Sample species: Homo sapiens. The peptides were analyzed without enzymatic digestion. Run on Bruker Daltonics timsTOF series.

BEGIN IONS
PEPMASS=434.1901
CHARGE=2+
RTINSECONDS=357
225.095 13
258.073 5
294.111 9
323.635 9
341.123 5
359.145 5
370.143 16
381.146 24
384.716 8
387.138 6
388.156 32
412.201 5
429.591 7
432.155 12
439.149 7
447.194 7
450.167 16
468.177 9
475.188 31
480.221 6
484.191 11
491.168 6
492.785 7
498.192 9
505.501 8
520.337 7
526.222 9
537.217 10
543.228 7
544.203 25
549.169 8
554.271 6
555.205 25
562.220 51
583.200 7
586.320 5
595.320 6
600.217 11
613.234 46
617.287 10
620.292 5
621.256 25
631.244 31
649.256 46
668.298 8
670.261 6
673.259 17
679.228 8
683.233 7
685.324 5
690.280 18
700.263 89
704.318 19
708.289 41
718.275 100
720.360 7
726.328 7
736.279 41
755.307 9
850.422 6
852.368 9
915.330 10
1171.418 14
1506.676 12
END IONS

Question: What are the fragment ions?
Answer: 480.221: y5 | 617.287: y6 | 704.318: y7 | 388.156: b3 | 475.188: b4 | 562.220: b5 | 649.256: b6 | 736.279: b7 | 370.143: b3-H2O | 544.203: b5-H2O | 631.244: b6-H2O | 718.275: b7-H2O | 447.194: a4 | 621.256: a6 | 708.289: a7

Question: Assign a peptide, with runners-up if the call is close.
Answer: YSHSSSSL
ID confidence: confident

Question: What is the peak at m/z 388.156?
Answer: m/z 388.156 is assigned as b3, that is, the first 3 residues (YSH), charge 1+.

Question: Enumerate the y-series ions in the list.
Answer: y5, y6 and y7.

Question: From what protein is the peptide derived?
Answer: Extended synaptotagmin-1 (ESYT1, Q9BSJ8), residues 927 to 934.

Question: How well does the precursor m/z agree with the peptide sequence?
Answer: The deviation from the calculated m/z of 434.1958 is -13.1 ppm.